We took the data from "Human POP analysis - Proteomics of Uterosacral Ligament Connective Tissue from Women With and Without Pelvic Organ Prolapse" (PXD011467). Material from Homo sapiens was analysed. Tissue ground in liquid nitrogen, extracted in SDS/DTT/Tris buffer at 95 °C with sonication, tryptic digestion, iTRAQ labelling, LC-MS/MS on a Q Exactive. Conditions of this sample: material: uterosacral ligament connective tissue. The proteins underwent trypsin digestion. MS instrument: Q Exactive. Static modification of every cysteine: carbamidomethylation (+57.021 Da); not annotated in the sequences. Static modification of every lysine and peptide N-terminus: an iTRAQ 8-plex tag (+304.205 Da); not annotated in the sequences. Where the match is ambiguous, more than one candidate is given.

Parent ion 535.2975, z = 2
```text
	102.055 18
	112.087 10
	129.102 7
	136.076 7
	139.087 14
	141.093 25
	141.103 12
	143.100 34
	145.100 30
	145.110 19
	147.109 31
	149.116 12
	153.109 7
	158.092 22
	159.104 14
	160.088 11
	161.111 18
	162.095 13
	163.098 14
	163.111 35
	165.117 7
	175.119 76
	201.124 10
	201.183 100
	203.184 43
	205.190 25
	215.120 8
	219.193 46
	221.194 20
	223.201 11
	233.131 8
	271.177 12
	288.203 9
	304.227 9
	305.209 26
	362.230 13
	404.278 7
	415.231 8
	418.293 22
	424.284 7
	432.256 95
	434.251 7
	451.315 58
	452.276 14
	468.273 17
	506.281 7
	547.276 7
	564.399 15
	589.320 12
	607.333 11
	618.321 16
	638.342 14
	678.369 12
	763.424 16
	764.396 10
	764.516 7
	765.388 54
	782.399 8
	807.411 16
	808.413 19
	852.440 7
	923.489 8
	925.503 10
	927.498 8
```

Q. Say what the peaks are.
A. 432.256 = y4, 175.119 = y1, 158.092 = y1-NH3, 618.321 = y6, 638.342 = b3, 271.177 = y2-NH3, 112.087 = immonium R-NH3, 288.203 = y2, 415.231 = y4-NH3, 782.399 = b5, 424.284 = a1

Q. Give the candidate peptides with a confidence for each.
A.
1) FADGSIR (firm)

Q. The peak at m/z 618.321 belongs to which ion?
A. m/z 618.321 corresponds to y6, i.e. the last 6 residues (ADGSIR), charge 1+.

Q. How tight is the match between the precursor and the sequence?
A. m/z calculated: 535.3008. Resulting error: -6.2 ppm.

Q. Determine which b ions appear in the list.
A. b3 and b5.

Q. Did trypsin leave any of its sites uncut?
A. Zero.